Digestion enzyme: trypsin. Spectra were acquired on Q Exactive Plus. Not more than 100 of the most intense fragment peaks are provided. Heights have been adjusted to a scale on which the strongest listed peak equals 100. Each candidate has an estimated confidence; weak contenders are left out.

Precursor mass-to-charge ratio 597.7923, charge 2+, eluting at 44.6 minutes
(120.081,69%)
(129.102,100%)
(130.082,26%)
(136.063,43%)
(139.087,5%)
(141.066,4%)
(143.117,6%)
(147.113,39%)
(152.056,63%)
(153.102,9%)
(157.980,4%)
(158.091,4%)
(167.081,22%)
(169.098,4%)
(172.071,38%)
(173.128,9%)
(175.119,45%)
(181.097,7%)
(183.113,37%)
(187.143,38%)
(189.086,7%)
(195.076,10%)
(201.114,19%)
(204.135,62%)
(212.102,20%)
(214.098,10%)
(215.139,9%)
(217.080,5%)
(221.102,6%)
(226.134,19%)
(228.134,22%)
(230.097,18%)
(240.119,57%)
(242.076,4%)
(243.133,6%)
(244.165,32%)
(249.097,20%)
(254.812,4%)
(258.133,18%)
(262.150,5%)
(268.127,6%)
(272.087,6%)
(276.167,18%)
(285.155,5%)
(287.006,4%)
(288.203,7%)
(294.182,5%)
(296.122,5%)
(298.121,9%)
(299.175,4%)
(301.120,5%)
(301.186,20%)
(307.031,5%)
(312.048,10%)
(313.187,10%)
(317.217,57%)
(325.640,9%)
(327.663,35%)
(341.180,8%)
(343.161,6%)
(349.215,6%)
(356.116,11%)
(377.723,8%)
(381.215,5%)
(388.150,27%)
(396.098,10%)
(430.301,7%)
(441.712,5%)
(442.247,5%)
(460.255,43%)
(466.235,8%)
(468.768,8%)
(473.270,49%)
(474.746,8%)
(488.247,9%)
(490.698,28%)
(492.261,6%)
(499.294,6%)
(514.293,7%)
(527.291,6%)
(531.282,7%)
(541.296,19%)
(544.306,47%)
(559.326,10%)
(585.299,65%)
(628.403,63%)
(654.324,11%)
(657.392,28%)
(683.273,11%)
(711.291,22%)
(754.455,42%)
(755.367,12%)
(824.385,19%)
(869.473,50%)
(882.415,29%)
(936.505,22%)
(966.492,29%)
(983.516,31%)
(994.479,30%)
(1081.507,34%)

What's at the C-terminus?
Lysine, i.e. K.

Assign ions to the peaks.
y1 (147.113) | y2 (204.135) | y3 (301.186) | y6 (544.306) | y7 (657.392) | y10 (1081.507) | b2 (228.134) | y1-H2O (129.102) | y6-NH3 (527.291) | y9-H3PO4 (869.473) | y10-H3PO4 (983.516) | y10-H3PO4^2+ (492.261)

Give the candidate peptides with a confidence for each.
INT[Phospho]ELVGSPGK
Estimated probability: 99%

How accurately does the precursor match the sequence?
Since the calculated m/z is 597.7919, the error works out to +0.6 ppm.

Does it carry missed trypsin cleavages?
Zero.

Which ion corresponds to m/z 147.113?
The signal at m/z 147.113 is annotated y1: the last residue (K), charge 1+.

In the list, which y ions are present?
y1, y2, y3, y6, y7 and y10.